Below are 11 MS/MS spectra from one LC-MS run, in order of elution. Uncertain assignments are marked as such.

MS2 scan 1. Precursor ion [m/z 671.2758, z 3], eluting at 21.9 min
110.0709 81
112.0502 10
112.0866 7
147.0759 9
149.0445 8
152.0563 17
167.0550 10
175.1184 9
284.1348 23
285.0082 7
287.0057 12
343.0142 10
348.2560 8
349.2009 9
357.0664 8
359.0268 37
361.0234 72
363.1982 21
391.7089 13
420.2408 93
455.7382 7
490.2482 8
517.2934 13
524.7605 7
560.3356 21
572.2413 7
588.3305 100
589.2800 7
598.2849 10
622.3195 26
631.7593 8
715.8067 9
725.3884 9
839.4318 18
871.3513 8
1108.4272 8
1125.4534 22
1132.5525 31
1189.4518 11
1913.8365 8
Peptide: (+304.21)-DPAHGGAS(+79.97)SEM(+15.99)SSNHQ, probability 90%; else (+304.21)-DPAHGGASS(+79.97)EM(+15.99)SSNHQ, probability 10%
Explained intensity: 56%
Protein match: Insulin-like growth factor 2 (Igf2, P09535)
Neutral mass: 2010.806 Da
Peaks accounted for (top candidate):
110.0709 81 immonium H
112.0502 10 ?
112.0866 7 ?
147.0759 9 y1
149.0445 8 ?
152.0563 17 ?
167.0550 10 ?
175.1184 9 ?
284.1348 23 y2
285.0082 7 ?
287.0057 12 ?
343.0142 10 ?
348.2560 8 ?
349.2009 9 ?
357.0664 8 ?
359.0268 37 ?
361.0234 72 ?
363.1982 21 b4^2
391.7089 13 b5^2
420.2408 93 b1
455.7382 7 b7^2
490.2482 8 b8-H3PO4^2
517.2934 13 b2
524.7605 7 ?
560.3356 21 a3
572.2413 7 y5
588.3305 100 b3
589.2800 7 ?
598.2849 10 b10-H3PO4^2
622.3195 26 ?
631.7593 8 ?
715.8067 9 ?
725.3884 9 b4
839.4318 18 b6
871.3513 8 y8-CH4SO
1108.4272 8 ?
1125.4534 22 ?
1132.5525 31 ?
1189.4518 11 y12-H3PO4
1913.8365 8 ?

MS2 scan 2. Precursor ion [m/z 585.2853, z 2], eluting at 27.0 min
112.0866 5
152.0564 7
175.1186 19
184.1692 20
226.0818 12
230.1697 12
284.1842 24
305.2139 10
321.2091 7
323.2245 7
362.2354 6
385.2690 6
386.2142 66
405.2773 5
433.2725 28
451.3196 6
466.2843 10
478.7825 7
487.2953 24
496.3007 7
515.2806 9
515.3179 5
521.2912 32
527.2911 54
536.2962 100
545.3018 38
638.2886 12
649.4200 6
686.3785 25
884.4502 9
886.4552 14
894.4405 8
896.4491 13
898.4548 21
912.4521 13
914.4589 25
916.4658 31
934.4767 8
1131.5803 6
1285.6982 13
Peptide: (+304.21)-GAPSS(+79.97)PGGR, probability 90%; else (+304.21)-GAPS(+79.97)SPGGR, probability 10%
Explained intensity: 36%
Protein match: Coiled-coil domain-containing protein 117 (Ccdc117, Q6PB51)
Neutral mass: 1168.556 Da
Peaks accounted for (top candidate):
112.0866 5 immonium R-NH3
152.0564 7 ?
175.1186 19 y1
184.1692 20 ?
226.0818 12 ?
230.1697 12 ?
284.1842 24 ?
305.2139 10 tag ion
321.2091 7 ?
323.2245 7 ?
362.2354 6 b1
385.2690 6 ?
386.2142 66 y4
405.2773 5 a2
433.2725 28 b2
451.3196 6 ?
466.2843 10 ?
478.7825 7 ?
487.2953 24 ?
496.3007 7 ?
515.2806 9 ?
515.3179 5 ?
521.2912 32 ?
527.2911 54 ?
536.2962 100 precursor-H3PO4^2
545.3018 38 ?
638.2886 12 ?
649.4200 6 ?
686.3785 25 b5-H3PO4
884.4502 9 ?
886.4552 14 ?
894.4405 8 ?
896.4491 13 ?
898.4548 21 ?
912.4521 13 ?
914.4589 25 ?
916.4658 31 ?
934.4767 8 ?
1131.5803 6 ?
1285.6982 13 ?

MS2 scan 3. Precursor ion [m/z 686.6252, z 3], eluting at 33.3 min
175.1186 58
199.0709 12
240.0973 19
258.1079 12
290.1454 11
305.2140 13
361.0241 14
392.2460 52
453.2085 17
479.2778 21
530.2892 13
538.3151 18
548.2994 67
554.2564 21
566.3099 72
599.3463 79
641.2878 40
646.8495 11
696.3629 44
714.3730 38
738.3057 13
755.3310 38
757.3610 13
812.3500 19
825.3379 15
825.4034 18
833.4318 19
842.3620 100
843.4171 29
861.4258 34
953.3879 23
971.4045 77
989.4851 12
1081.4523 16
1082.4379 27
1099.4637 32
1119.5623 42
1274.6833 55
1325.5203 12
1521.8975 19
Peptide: (+304.21)-SSS(+79.97)PSEQESNSTYDR, probability 50%; else (+304.21)-SSSPS(+79.97)EQESNSTYDR, probability 45%
Protein match: Discoidin domain-containing receptor 2 (Ddr2, Q62371)
Neutral mass: 2056.854 Da
Peaks accounted for (top candidate):
175.1186 58 y1
199.0709 12 ?
240.0973 19 internal EQ-H2O
258.1079 12 internal EQ
290.1454 11 y2
305.2140 13 tag ion
361.0241 14 ?
392.2460 52 b1
453.2085 17 y3
479.2778 21 b2
530.2892 13 ?
538.3151 18 ?
548.2994 67 b3-H3PO4
554.2564 21 y4
566.3099 72 ?
599.3463 79 ?
641.2878 40 y5
646.8495 11 ?
696.3629 44 ?
714.3730 38 ?
738.3057 13 y6-NH3
755.3310 38 y6
757.3610 13 ?
812.3500 19 b5-H2O
825.3379 15 y7-NH3
825.4034 18 ?
833.4318 19 ?
842.3620 100 y7
843.4171 29 ?
861.4258 34 b6-H3PO4
953.3879 23 y8-H2O
971.4045 77 y8
989.4851 12 b7-H3PO4
1081.4523 16 y9-H2O
1082.4379 27 y9-NH3
1099.4637 32 y9
1119.5623 42 ?
1274.6833 55 ?
1325.5203 12 ?
1521.8975 19 ?

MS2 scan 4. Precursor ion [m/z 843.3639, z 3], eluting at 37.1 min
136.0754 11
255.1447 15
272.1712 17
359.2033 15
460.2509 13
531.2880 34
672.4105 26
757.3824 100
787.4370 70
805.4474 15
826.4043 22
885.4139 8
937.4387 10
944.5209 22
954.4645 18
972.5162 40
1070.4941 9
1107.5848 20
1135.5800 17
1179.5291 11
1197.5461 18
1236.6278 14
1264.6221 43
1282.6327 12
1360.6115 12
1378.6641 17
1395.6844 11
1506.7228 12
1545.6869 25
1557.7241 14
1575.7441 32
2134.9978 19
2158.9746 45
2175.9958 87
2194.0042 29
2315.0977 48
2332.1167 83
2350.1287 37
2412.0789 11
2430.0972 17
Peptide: (+304.21)-RAAS(+79.97)DGQYENQS(+79.97)PEATSPR, probability 99%
Explained intensity: 50%
Protein match: Tensin-1 (Tns1, E9Q0S6)
Neutral mass: 2527.070 Da
Peaks accounted for:
136.0754 11 immonium Y
255.1447 15 y2-NH3
272.1712 17 y2
359.2033 15 y3
460.2509 13 y4
531.2880 34 y5
672.4105 26 b4-H3PO4
757.3824 100 y7
787.4370 70 b5-H3PO4
805.4474 15 ?
826.4043 22 y8-H3PO4
885.4139 8 b5
937.4387 10 ?
944.5209 22 ?
954.4645 18 y9-H3PO4
972.5162 40 b7-H3PO4
1070.4941 9 b7
1107.5848 20 ?
1135.5800 17 b8-H3PO4
1179.5291 11 ?
1197.5461 18 y11-H3PO4
1236.6278 14 ?
1264.6221 43 b9-H3PO4
1282.6327 12 ?
1360.6115 12 y12-H3PO4
1378.6641 17 b10-H3PO4
1395.6844 11 ?
1506.7228 12 b11-H3PO4
1545.6869 25 y14-H3PO4
1557.7241 14 ?
1575.7441 32 ?
2134.9978 19 ?
2158.9746 45 ?
2175.9958 87 ?
2194.0042 29 ?
2315.0977 48 ?
2332.1167 83 ?
2350.1287 37 ?
2412.0789 11 ?
2430.0972 17 ?

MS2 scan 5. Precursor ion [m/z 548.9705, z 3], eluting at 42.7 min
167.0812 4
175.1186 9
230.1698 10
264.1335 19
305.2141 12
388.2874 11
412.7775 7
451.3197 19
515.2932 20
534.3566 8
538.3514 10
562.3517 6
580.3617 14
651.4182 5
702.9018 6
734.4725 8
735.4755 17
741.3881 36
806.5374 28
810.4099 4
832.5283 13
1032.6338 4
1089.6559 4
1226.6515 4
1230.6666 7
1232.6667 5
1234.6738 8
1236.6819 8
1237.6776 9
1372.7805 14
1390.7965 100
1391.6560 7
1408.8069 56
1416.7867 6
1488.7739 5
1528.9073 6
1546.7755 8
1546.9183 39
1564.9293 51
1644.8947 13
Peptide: (+304.21)-K(+304.21)S(+79.97)PEGPVSR, probability 99%
Explained intensity: 21%
Protein match: Ubiquitin carboxyl-terminal hydrolase 36 (Usp36, B1AQJ2)
Neutral mass: 1643.890 Da
Peaks accounted for:
167.0812 4 ?
175.1186 9 y1
230.1698 10 ?
264.1335 19 ?
305.2141 12 tag ion
388.2874 11 ?
412.7775 7 ?
451.3197 19 ?
515.2932 20 y5
534.3566 8 ?
538.3514 10 ?
562.3517 6 ?
580.3617 14 ?
651.4182 5 ?
702.9018 6 ?
734.4725 8 ?
735.4755 17 ?
741.3881 36 y7
806.5374 28 b2-H3PO4
810.4099 4 y8-H3PO4
832.5283 13 ?
1032.6338 4 b4-H3PO4
1089.6559 4 b5-H3PO4
1226.6515 4 ?
1230.6666 7 ?
1232.6667 5 ?
1234.6738 8 ?
1236.6819 8 ?
1237.6776 9 ?
1372.7805 14 ?
1390.7965 100 ?
1391.6560 7 ?
1408.8069 56 ?
1416.7867 6 ?
1488.7739 5 ?
1528.9073 6 ?
1546.7755 8 ?
1546.9183 39 ?
1564.9293 51 ?
1644.8947 13 precursor

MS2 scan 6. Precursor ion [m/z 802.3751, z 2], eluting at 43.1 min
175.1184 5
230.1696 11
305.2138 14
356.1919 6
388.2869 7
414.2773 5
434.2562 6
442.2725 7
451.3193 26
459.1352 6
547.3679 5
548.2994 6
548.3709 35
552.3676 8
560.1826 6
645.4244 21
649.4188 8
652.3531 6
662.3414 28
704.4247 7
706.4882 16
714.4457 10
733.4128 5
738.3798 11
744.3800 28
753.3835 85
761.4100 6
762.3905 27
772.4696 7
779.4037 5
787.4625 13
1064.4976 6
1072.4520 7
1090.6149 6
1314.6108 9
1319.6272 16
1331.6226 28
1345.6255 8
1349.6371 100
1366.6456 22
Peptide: (+304.21)-HSS(+79.97)ETFSAPTR, probability 45%; else (+304.21)-HS(+79.97)SETFSAPTR, probability 40%
Protein match: Insulin receptor substrate 1 (Irs1, P35569)
Neutral mass: 1602.736 Da
Peaks accounted for (top candidate):
175.1184 5 y1
230.1696 11 ?
305.2138 14 tag ion
356.1919 6 y3-NH3
388.2869 7 ?
414.2773 5 a1
434.2562 6 ?
442.2725 7 b1
451.3193 26 ?
459.1352 6 ?
547.3679 5 ?
548.2994 6 ?
548.3709 35 ?
552.3676 8 ?
560.1826 6 ?
645.4244 21 ?
649.4188 8 ?
652.3531 6 ?
662.3414 28 ?
704.4247 7 ?
706.4882 16 ?
714.4457 10 ?
733.4128 5 ?
738.3798 11 ?
744.3800 28 ?
753.3835 85 precursor-H3PO4^2
761.4100 6 ?
762.3905 27 y7-NH3
772.4696 7 ?
779.4037 5 y7
787.4625 13 ?
1064.4976 6 y10-H3PO4
1072.4520 7 ?
1090.6149 6 ?
1314.6108 9 ?
1319.6272 16 ?
1331.6226 28 ?
1345.6255 8 ?
1349.6371 100 ?
1366.6456 22 ?

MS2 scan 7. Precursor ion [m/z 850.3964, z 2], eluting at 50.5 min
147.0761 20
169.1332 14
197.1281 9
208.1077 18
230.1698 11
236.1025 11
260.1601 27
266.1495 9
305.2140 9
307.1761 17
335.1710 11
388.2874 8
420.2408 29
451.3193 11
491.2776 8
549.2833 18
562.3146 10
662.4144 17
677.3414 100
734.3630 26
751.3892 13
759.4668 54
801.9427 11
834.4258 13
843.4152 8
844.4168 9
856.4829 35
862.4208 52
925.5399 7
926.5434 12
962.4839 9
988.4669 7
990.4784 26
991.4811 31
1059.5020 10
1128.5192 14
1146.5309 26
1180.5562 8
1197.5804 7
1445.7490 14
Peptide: (+304.21)-DEQGQQSS(+79.97)PVLQ, probability 75%; else (+304.21)-DEQGQQS(+79.97)SPVLQ, probability 25%
Protein match: tRNA methyltransferase 10 homolog A (Trmt10a, Q8C1Z8)
Neutral mass: 1698.778 Da
Peaks accounted for (top candidate):
147.0761 20 y1
169.1332 14 internal PV-CO
197.1281 9 internal PV
208.1077 18 ?
230.1698 11 ?
236.1025 11 ?
260.1601 27 y2
266.1495 9 ?
305.2140 9 tag ion
307.1761 17 ?
335.1710 11 ?
388.2874 8 ?
420.2408 29 b1
451.3193 11 ?
491.2776 8 ?
549.2833 18 b2
562.3146 10 ?
662.4144 17 ?
677.3414 100 b3
734.3630 26 b4
751.3892 13 ?
759.4668 54 ?
801.9427 11 ?
834.4258 13 a5
843.4152 8 ?
844.4168 9 b5-H2O
856.4829 35 ?
862.4208 52 b5
925.5399 7 ?
926.5434 12 ?
962.4839 9 a6
988.4669 7 ?
990.4784 26 b6
991.4811 31 b6 13C
1059.5020 10 b7-H2O
1128.5192 14 ?
1146.5309 26 b8-H3PO4
1180.5562 8 ?
1197.5804 7 ?
1445.7490 14 ?

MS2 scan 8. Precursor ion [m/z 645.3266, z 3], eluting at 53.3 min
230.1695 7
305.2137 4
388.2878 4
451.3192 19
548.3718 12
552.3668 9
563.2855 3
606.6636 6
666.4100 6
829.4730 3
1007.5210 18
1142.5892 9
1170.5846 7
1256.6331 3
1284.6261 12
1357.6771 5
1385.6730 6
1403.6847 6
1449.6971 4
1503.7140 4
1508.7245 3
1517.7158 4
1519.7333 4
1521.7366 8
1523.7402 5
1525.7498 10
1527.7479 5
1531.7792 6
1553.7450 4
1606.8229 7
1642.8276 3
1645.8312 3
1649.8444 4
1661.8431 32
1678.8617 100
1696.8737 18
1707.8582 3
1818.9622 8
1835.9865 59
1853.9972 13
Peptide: (+304.21)-REFSGGS(+79.97)YNTK(+304.21), probability 65%; else (+304.21)-REFS(+79.97)GGSYNTK(+304.21), probability 25%
Protein match: Serine/threonine-protein kinase MRCK alpha (Cdc42bpa, Q3UU96)
Neutral mass: 1932.958 Da
Peaks accounted for (top candidate):
230.1695 7 ?
305.2137 4 tag ion
388.2878 4 ?
451.3192 19 y1
548.3718 12 ?
552.3668 9 y2
563.2855 3 ?
606.6636 6 ?
666.4100 6 y3
829.4730 3 y4
1007.5210 18 b7-H3PO4
1142.5892 9 ?
1170.5846 7 b8-H3PO4
1256.6331 3 ?
1284.6261 12 b9-H3PO4
1357.6771 5 ?
1385.6730 6 b10-H3PO4
1403.6847 6 ?
1449.6971 4 ?
1503.7140 4 ?
1508.7245 3 ?
1517.7158 4 ?
1519.7333 4 ?
1521.7366 8 ?
1523.7402 5 ?
1525.7498 10 ?
1527.7479 5 ?
1531.7792 6 ?
1553.7450 4 ?
1606.8229 7 ?
1642.8276 3 ?
1645.8312 3 ?
1649.8444 4 ?
1661.8431 32 ?
1678.8617 100 ?
1696.8737 18 ?
1707.8582 3 ?
1818.9622 8 ?
1835.9865 59 ?
1853.9972 13 ?

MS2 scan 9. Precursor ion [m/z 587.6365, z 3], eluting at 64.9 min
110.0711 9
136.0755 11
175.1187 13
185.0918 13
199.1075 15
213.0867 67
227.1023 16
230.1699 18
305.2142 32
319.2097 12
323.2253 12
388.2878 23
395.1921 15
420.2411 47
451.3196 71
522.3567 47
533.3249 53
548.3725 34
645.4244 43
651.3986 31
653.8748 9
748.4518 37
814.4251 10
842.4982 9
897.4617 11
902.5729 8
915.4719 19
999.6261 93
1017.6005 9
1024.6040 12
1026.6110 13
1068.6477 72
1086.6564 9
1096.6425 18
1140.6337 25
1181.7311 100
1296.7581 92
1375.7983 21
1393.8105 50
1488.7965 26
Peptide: (+304.21)-DLPDS(+79.97)TPEAK(+304.21), probability 60%; else (+304.21)-DLPDST(+79.97)PEAK(+304.21), probability 35%
Protein match: Beta-gamma crystallin domain containing 3 (Crybg3, A0A338P6N4)
Neutral mass: 1759.888 Da
Peaks accounted for (top candidate):
110.0711 9 ?
136.0755 11 ?
175.1187 13 ?
185.0918 13 ?
199.1075 15 ?
213.0867 67 ?
227.1023 16 ?
230.1699 18 ?
305.2142 32 tag ion
319.2097 12 ?
323.2253 12 ?
388.2878 23 ?
395.1921 15 ?
420.2411 47 b1
451.3196 71 y1
522.3567 47 y2
533.3249 53 b2
548.3725 34 ?
645.4244 43 ?
651.3986 31 y3
653.8748 9 ?
748.4518 37 y4
814.4251 10 b5-H3PO4
842.4982 9 ?
897.4617 11 ?
902.5729 8 ?
915.4719 19 b6-H3PO4
999.6261 93 ?
1017.6005 9 ?
1024.6040 12 ?
1026.6110 13 ?
1068.6477 72 ?
1086.6564 9 ?
1096.6425 18 ?
1140.6337 25 ?
1181.7311 100 ?
1296.7581 92 ?
1375.7983 21 ?
1393.8105 50 ?
1488.7965 26 ?

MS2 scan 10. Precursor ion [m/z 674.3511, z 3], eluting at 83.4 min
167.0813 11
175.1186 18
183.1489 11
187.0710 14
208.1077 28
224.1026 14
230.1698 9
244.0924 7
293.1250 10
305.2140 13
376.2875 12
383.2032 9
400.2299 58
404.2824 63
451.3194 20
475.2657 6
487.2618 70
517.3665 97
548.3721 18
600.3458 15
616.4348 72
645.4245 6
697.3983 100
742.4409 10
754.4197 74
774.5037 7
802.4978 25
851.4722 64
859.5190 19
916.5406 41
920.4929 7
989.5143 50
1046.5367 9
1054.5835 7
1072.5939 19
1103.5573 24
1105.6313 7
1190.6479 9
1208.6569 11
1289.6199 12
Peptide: (+304.21)-VLVGEGGSS(+79.97)PGPLSPQR, probability 95%
Explained intensity: 75%
Protein match: Separin (Espl1, P60330)
Neutral mass: 2020.031 Da
Peaks accounted for:
167.0813 11 ?
175.1186 18 y1
183.1489 11 ?
187.0710 14 internal GE
208.1077 28 ?
224.1026 14 ?
230.1698 9 ?
244.0924 7 internal GEG
293.1250 10 ?
305.2140 13 tag ion
376.2875 12 a1
383.2032 9 y3-NH3
400.2299 58 y3
404.2824 63 b1
451.3194 20 ?
475.2657 6 ?
487.2618 70 y4
517.3665 97 b2
548.3721 18 ?
600.3458 15 y5
616.4348 72 b3
645.4245 6 ?
697.3983 100 y6
742.4409 10 ?
754.4197 74 y7
774.5037 7 a5
802.4978 25 b5
851.4722 64 y8
859.5190 19 b6
916.5406 41 b7
920.4929 7 y9-H3PO4
989.5143 50 ?
1046.5367 9 ?
1054.5835 7 ?
1072.5939 19 b9-H3PO4
1103.5573 24 ?
1105.6313 7 ?
1190.6479 9 ?
1208.6569 11 ?
1289.6199 12 ?

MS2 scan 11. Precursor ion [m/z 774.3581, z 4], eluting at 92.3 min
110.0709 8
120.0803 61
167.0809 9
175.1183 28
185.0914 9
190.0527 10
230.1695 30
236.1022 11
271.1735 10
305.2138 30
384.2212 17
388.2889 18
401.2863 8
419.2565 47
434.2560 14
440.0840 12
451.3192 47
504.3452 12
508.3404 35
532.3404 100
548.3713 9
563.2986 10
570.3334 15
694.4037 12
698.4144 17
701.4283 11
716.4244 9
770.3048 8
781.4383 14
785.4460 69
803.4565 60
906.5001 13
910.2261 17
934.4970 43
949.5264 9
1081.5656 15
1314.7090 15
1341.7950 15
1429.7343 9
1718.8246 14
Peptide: (+304.21)-NLPSSMFVSS(+79.97)DDASRS(+79.97)PASGEGK(+304.21), probability 25%; else (+304.21)-NLPSSMFVS(+79.97)SDDASRS(+79.97)PASGEGK(+304.21), probability 25%; else (+304.21)-NLPSSMFVSSDDAS(+79.97)RS(+79.97)PASGEGK(+304.21), probability 20%; else (+304.21)-NLPSSMFVS(+79.97)S(+79.97)DDASRSPASGEGK(+304.21), probability 10%
Protein match: Lariat debranching enzyme (Dbr1, Q923B1)
Neutral mass: 3093.403 Da
Peaks accounted for (top candidate):
110.0709 8 ?
120.0803 61 immonium F
167.0809 9 internal PS-H2O
175.1183 28 ?
185.0914 9 internal PS
190.0527 10 ?
230.1695 30 ?
236.1022 11 ?
271.1735 10 ?
305.2138 30 tag ion
384.2212 17 ?
388.2889 18 ?
401.2863 8 ?
419.2565 47 b1
434.2560 14 ?
440.0840 12 ?
451.3192 47 y1
504.3452 12 a2
508.3404 35 y2
532.3404 100 b2
548.3713 9 ?
563.2986 10 ?
570.3334 15 ?
694.4037 12 y4
698.4144 17 b4-H2O
701.4283 11 ?
716.4244 9 b4
770.3048 8 ?
781.4383 14 y5
785.4460 69 b5-H2O
803.4565 60 b5
906.5001 13 a6
910.2261 17 ?
934.4970 43 b6
949.5264 9 y7
1081.5656 15 b7
1314.7090 15 ?
1341.7950 15 ?
1429.7343 9 ?
1718.8246 14 ?

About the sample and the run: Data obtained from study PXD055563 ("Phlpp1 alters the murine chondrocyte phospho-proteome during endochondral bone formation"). Species: Mus musculus. Experimental condition: material: chondrocytes; extract: phosphopeptide enriched (Fe-NTA); fraction: 11. Cleavage enzyme: trypsin. Spectra from Orbitrap Fusion Lumos.